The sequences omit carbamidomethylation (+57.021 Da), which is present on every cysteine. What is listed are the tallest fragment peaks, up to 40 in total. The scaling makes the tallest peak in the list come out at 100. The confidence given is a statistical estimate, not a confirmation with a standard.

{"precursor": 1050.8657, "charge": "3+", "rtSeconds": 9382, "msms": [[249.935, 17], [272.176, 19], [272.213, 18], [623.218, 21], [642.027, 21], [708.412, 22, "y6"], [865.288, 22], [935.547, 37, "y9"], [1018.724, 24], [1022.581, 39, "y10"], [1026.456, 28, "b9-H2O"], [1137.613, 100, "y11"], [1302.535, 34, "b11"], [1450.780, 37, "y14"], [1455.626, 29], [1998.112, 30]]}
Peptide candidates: {"LADLMEENQEELATIEALDSGAVYTLALK": "60%"}
Observed mass: 3149.575 Da

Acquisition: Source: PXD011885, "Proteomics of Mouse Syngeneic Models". This sample is of Mus musculus origin. Ten commonly used mouse syngeneic tumor models were characterised by proteomics, alongside genomics and transcriptomics, to compare them with human tumors for immuno-oncology model selection. Cells grown in vitro and tumors grown in immunocompetent strain-matched mice were split into membrane-enriched and soluble fractions. These runs are membrane fractions, one per model. Sample conditions: strain: CT26; tumor type: colorectal cancer; extract: membrane-enriched fraction. The proteins had been digested by trypsin. Mass spectrometer: Q Exactive. Fragmentation method: HCD.